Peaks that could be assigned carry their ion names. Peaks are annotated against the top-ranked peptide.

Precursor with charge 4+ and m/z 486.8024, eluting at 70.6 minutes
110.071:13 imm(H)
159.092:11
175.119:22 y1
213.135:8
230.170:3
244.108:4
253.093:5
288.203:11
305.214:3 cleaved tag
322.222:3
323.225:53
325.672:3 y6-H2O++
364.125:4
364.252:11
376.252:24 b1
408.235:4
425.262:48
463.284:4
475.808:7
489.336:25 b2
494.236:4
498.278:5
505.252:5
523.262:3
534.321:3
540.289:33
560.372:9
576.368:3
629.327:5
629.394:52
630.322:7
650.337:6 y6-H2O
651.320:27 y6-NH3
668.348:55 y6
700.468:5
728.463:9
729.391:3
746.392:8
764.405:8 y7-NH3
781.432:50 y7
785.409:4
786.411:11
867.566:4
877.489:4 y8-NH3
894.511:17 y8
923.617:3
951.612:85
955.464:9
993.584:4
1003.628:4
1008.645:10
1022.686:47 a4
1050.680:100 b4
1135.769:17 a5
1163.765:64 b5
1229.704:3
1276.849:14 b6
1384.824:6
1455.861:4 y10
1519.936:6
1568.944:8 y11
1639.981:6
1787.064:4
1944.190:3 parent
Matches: {"[+304.2071]-ALK[+304.2071]EIIAHIGDR": 0.65}

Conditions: Organism(s): Rattus norvegicus. Enzymatic digestion was performed using trypsin. The measurements were made on Q Exactive HF.